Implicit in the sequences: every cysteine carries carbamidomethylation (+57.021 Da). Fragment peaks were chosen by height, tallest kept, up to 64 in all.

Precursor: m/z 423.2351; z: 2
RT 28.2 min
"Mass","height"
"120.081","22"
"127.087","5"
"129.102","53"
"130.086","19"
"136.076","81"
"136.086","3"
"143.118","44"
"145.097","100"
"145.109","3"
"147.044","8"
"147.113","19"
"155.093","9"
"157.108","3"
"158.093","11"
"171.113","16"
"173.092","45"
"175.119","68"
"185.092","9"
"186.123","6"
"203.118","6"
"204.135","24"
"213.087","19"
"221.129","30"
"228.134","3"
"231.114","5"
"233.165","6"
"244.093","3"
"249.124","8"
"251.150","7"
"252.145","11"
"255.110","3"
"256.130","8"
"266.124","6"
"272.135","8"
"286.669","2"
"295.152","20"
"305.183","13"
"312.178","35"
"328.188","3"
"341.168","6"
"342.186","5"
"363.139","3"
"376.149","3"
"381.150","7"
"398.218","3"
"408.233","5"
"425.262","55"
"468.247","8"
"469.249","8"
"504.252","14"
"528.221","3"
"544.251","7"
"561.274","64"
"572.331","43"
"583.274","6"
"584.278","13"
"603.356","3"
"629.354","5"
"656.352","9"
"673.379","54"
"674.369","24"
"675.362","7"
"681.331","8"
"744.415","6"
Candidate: TATFIHR
Probability correct: 0.99
Modifications: none
Formula: C38H60N12O10
Precursor mass error: +0.1 ppm
Share of listed intensity explained: 49%
Bonds covered: 6 of 6
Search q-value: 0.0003
From protein: Methionine--tRNA ligase (metG, Q73NT9)
Species: Treponema denticola
Observed mass: 844.456 Da
Residues whose order the peaks leave open: none
Interpreted peaks: {"imm F": 120.081, "a2+": 145.097, "y1-H2O+": 157.108, "y1-NH3+": 158.093, "b2+": 173.092, "y1+": 175.119, "int. TF-CO": 221.129, "int. TF-H2O": 231.114, "int. TF": 249.124, "int. IH": 251.150, "b3-H2O+": 256.130, "y4++": 286.669, "y2-NH3+": 295.152, "y2+": 312.178, "y5-H2O++": 328.188, "int. FIH": 398.218, "y3-NH3+": 408.233, "y3+": 425.262, "y4+": 572.331, "y5-NH3+": 656.352, "y5+": 673.379, "y6+": 744.415}

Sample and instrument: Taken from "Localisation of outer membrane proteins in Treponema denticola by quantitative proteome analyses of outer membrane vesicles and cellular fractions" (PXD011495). The sample derives from Treponema denticola ATCC 35405. Proteins were subjected to digestion with trypsin. Spectra from Q Exactive, fragmentation method HCD.